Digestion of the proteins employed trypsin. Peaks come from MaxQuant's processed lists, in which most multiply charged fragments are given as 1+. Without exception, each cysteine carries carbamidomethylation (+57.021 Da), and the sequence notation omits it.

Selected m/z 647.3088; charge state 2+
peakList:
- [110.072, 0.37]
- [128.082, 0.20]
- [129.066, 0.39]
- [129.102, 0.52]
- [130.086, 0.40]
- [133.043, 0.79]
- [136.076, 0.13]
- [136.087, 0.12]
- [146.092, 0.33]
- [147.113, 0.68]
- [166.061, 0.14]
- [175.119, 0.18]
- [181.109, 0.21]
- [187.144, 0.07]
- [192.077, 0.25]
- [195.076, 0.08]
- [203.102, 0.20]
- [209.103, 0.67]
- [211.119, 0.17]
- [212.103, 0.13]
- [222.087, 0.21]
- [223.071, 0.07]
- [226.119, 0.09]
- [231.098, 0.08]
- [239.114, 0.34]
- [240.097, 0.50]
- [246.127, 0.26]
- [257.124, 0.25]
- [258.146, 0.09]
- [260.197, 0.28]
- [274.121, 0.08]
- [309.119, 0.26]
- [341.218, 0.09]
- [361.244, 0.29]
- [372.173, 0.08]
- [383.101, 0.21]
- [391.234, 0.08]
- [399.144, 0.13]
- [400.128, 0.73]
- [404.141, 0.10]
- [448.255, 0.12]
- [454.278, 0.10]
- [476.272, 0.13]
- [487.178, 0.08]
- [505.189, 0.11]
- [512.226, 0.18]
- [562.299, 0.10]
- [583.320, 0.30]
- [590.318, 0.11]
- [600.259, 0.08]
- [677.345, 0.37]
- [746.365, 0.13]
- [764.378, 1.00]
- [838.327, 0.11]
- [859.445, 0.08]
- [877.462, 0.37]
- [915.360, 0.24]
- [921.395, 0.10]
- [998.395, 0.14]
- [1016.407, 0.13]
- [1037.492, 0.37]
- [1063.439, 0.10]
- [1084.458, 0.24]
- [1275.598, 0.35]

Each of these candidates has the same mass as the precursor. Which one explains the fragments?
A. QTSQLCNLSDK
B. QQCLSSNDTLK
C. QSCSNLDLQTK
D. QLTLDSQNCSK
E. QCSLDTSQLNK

It's B: QQCLSSNDTLK. b and y ions with a match: 1 for A, 10 for B, 1 for C, 2 for D and 1 for E.

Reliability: 99%
Ion assignments: 147.113 [y1] | 260.197 [y2] | 361.244 [y3] | 476.272 [y4] | 590.318 [y5] | 677.345 [y6] | 764.378 [y7] | 877.462 [y8] | 1037.492 [y9] | 257.124 [b2] | 129.102 [y1-H2O] | 130.086 [y1-NH3] | 746.365 [y7-H2O] | 859.445 [y8-H2O] | 239.114 [b2-H2O] | 240.097 [b2-NH3] | 399.144 [b3-H2O] | 400.128 [b3-NH3] | 512.226 [b4-H2O] | 915.360 [b8-H2O] | 1016.407 [b9-H2O] | 246.127 [CL-CO internal] | 274.121 [CL internal] | 404.141 [SSND internal] | 133.043 [immonium C(cam)]